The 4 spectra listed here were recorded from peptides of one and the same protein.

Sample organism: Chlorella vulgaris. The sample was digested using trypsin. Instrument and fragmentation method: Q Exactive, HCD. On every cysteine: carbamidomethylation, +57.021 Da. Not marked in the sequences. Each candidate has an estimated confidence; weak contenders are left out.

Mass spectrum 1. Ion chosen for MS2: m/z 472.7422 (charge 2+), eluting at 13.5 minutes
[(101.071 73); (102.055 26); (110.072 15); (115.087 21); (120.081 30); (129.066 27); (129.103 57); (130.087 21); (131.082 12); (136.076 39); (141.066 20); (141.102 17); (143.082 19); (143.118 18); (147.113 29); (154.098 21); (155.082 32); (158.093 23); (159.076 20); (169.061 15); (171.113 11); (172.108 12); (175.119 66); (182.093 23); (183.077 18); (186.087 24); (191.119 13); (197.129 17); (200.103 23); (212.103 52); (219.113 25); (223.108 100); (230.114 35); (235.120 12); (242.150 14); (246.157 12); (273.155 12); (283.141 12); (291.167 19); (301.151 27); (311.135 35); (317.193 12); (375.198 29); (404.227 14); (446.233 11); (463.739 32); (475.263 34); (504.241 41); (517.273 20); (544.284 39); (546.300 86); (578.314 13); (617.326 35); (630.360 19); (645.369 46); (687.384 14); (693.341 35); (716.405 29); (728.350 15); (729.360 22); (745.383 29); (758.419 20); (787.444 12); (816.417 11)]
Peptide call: QAQLEAER
Probability correct: 99%
Next best: none found
Fragment annotation:
* 101.071 = a1
* 102.055 = E immonium
* 158.093 = y1-NH3
* 172.108 = a2
* 175.119 = y1
* 182.093 = b2-H2O
* 183.077 = b2-NH3
* 200.103 = b2
* 311.135 = b3-NH3
* 375.198 = y3
* 463.739 = precursor-H2O(2+)
* 504.241 = y4
* 617.326 = y5
* 745.383 = y6
* 816.417 = y7

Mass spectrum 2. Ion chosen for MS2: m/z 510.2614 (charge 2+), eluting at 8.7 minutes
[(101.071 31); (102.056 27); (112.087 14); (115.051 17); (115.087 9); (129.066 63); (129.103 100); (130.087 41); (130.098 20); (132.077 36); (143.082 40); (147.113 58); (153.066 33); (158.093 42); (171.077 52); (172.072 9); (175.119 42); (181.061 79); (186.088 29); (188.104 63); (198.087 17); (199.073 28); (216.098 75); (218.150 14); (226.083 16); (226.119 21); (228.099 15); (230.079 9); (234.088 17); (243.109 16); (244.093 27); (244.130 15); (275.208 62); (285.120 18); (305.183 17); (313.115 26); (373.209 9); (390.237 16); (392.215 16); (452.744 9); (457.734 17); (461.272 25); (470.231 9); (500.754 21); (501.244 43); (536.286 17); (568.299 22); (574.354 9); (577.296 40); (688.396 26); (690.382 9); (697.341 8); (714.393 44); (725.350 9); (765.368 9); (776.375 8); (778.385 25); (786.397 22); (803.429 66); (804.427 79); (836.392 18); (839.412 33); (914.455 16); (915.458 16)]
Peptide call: TNGGLNASSAK
Probability correct: 99%
Next best: none found
Fragment annotation:
* 129.103 = y1-H2O
* 130.087 = y1-NH3
* 147.113 = y1
* 188.104 = a2
* 198.087 = b2-H2O
* 199.073 = b2-NH3
* 216.098 = b2
* 218.150 = y2
* 305.183 = y3
* 313.115 = b4-NH3
* 392.215 = y4
* 577.296 = y6
* 690.382 = y7
* 804.427 = y9

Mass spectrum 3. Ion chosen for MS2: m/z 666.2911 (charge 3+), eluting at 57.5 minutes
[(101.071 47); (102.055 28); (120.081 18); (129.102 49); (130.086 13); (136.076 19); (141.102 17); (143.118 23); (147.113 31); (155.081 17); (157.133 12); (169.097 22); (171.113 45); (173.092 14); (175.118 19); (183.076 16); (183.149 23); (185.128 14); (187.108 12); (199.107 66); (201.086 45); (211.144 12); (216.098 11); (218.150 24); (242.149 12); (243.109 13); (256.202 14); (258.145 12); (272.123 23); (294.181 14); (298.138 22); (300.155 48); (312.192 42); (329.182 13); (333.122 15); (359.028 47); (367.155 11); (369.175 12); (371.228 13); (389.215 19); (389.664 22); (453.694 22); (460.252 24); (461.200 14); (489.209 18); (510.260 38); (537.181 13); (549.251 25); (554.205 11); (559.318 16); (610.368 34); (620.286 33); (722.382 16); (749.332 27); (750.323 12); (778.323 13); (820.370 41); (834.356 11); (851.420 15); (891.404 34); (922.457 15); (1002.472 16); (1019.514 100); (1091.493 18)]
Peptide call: NQM[Oxidation]M[Oxidation]QLQAEAAEASDEAK
Probability correct: 99%
Next best: none found
Fragment annotation:
* 101.071 = Q immonium
* 102.055 = E immonium
* 129.102 = y1-H2O
* 130.086 = y1-NH3
* 147.113 = y1
* 218.150 = y2
* 243.109 = b2
* 329.182 = y3-H2O
* 537.181 = b4
* 549.251 = y5
* 620.286 = y6
* 749.332 = y7
* 750.323 = a6
* 778.323 = b6
* 820.370 = y8
* 891.404 = y9
* 1091.493 = y11
Apparently also in the isolation window: TPLPAEYVANQK (2+), giving b2 199.107, b3 312.192, y3 389.215, y4 460.252, y5 559.318, y6 722.382, y8 922.457, y9 1019.514

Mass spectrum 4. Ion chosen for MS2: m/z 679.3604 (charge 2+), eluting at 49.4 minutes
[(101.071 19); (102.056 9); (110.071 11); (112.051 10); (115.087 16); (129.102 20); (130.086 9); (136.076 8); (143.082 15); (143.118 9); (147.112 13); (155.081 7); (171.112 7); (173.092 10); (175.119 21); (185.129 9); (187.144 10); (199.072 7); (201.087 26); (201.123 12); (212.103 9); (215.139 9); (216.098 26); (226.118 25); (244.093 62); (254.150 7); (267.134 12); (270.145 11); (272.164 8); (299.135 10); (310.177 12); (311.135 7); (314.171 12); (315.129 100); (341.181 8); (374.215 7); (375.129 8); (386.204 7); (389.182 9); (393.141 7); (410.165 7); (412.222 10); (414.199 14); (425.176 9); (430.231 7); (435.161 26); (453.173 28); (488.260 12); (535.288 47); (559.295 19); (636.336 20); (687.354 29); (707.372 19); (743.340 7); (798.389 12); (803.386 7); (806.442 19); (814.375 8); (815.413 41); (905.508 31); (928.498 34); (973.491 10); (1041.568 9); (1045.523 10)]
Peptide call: AASSLLQQANQAR
Probability correct: 99%
Next best: none found
Fragment annotation:
* 101.071 = Q immonium
* 115.087 = a2
* 143.082 = b2
* 175.119 = y1
* 212.103 = b3-H2O
* 299.135 = b4-H2O
* 374.215 = y3
* 412.222 = b5-H2O
* 430.231 = b5
* 488.260 = y4
* 559.295 = y5
* 687.354 = y6
* 798.389 = y7-NH3
* 815.413 = y7
* 928.498 = y8

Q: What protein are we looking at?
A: Plastid lipid-associated protein/fibrillin conserved domain-containing protein (D9Q98_001022, A0A9D4U057).

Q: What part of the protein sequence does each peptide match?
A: TNGGLNASSAK (68-78), QAQLEAER (356-363), NQMMQLQAEAAEASDEAK (375-392), AASSLLQQANQAR (404-416).

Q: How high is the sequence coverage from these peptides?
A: The peptides cover 50 of the 464 residues, i.e. 11%.